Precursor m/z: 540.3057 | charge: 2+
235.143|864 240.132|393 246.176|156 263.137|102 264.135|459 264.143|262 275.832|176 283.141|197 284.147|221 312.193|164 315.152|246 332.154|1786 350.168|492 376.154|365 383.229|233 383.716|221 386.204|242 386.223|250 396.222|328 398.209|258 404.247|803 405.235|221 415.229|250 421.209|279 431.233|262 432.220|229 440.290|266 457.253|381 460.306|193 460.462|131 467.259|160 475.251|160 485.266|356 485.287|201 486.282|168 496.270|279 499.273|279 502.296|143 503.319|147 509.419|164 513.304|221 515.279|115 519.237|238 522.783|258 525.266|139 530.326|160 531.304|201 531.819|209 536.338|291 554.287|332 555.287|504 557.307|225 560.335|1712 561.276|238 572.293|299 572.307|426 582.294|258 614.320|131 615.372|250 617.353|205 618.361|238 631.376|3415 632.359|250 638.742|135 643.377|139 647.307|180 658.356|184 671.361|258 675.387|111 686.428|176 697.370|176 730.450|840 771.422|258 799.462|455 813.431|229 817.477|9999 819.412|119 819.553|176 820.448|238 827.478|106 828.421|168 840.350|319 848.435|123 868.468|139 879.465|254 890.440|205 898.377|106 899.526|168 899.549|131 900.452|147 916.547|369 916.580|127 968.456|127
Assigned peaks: 246.176 [y2 +VK], 404.247 [y4 +TG], 503.319 [y5 +V], 560.335 [y6 +G], 631.376 [y7 +A], 730.450 [y8 +V], 817.477 [y9 +S], 916.547 [y10 +V], 263.137 [b2 +YV], 350.168 [b3 +S], 799.462 [y9-H2O], 899.526 [y10-NH3], 431.233 [b4-H2O], 658.356 [b7-H2O], 235.143 [a2], 531.304 [prec-H2O^2]
First choice: YVSVAGVTGVK
P(correct): 99%
Alternative assignments: none
PTMs: none
Chemical formula: C49H82N12O15
Precursor mass error: -5.0 ppm
Backbone bonds with an ion: 8 of 10
From protein: Tryptophan synthase alpha chain (trpA, B8H661)
Residues: 178-188
Observed mass: 1078.597 Da
Residues whose order the peaks leave open: T8-G9, V10-K11

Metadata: Taxonomy: Caulobacter vibrioides NA1000. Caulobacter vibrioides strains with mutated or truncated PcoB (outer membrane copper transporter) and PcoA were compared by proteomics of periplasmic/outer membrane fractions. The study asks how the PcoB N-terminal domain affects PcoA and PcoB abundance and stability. Sample details: strain: NA1000; medium: PYE. The protein sample was treated with trypsin for digestion. The experiment used timsTOF Pro as its mass spectrometer.